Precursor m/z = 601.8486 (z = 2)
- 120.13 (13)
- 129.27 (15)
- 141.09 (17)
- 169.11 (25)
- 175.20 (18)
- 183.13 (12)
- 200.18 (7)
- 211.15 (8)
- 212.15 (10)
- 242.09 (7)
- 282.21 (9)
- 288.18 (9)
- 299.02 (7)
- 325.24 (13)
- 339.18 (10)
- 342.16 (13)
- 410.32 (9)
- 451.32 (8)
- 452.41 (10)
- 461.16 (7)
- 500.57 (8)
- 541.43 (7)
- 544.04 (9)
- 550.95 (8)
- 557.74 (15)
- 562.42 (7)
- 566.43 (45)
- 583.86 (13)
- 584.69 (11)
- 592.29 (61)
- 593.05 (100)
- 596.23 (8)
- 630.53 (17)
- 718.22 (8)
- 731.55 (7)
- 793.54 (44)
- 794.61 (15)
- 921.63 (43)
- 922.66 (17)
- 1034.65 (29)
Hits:
  APLQYTQLLR - very high
Modifications: none
Elemental formula: C55H91N15O15
Matched intensity: 58%
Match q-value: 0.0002
Neutral mass: 1201.683 Da
Assigned peaks:
- 120.13 (13) (unassigned)
- 129.27 (15) (unassigned)
- 141.09 (17) (a2)
- 169.11 (25) (b2)
- 175.20 (18) (y1)
- 183.13 (12) (unassigned)
- 200.18 (7) (unassigned)
- 211.15 (8) (unassigned)
- 212.15 (10) (unassigned)
- 242.09 (7) (unassigned)
- 282.21 (9) (b3)
- 288.18 (9) (y2)
- 299.02 (7) (unassigned)
- 325.24 (13) (unassigned)
- 339.18 (10) (unassigned)
- 342.16 (13) (unassigned)
- 410.32 (9) (b4)
- 451.32 (8) (unassigned)
- 452.41 (10) (y7-18^2)
- 461.16 (7) (unassigned)
- 500.57 (8) (unassigned)
- 541.43 (7) (unassigned)
- 544.04 (9) (unassigned)
- 550.95 (8) (unassigned)
- 557.74 (15) (unassigned)
- 562.42 (7) (unassigned)
- 566.43 (45) (y9^2)
- 583.86 (13) (unassigned)
- 584.69 (11) (unassigned)
- 592.29 (61) (unassigned)
- 593.05 (100) (prec-18^2)
- 596.23 (8) (unassigned)
- 630.53 (17) (y5)
- 718.22 (8) (unassigned)
- 731.55 (7) (unassigned)
- 793.54 (44) (y6)
- 794.61 (15) (y6 M+1)
- 921.63 (43) (y7)
- 922.66 (17) (y7 M+1)
- 1034.65 (29) (y8)

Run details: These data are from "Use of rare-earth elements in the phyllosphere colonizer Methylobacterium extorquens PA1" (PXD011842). organism=Methylorubrum extorquens PA1. Conditions of this sample: strain: PA1; material: bacterial cells; setting: in planta (Arabidopsis thaliana phyllosphere). The proteins underwent trypsin digestion. The instrument was Orbitrap Fusion, and the fragmentation method was HCD. Fragment m/z values are accurate only to about 0.5.